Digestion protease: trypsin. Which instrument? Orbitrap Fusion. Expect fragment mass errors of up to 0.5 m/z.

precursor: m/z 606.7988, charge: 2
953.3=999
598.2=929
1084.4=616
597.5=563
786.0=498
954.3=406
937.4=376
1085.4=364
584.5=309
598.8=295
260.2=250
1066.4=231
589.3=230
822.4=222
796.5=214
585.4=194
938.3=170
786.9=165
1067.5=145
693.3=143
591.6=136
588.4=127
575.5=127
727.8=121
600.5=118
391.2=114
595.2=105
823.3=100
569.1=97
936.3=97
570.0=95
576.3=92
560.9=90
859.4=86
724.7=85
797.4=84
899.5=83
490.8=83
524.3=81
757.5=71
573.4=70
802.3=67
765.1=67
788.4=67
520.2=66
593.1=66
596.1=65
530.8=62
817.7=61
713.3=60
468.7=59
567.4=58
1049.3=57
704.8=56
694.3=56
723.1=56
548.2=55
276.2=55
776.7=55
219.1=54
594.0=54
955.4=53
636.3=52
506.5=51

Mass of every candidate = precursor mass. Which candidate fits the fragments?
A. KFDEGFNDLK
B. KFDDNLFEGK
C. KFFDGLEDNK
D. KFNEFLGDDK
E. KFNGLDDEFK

Pick A, KFDEGFNDLK. How many b and y ions does each candidate match? 12 for A, 8 for B, 5 for C, 6 for D and 5 for E.

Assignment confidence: 99%
Ions assigned: 260.2 is y(2), 276.2 is b(2), 391.2 is b(3), 520.2 is b(4), 598.2 is parent-H2O++, 636.3 is y(5), 693.3 is y(6), 694.3 is y(6) iso1, 822.4 is y(7), 823.3 is y(7) iso1, 936.3 is b(8)-NH3, 937.4 is y(8), 938.3 is y(8) iso1, 953.3 is b(8), 954.3 is b(8) iso1, 1066.4 is b(9), 1084.4 is y(9), 1085.4 is y(9) iso1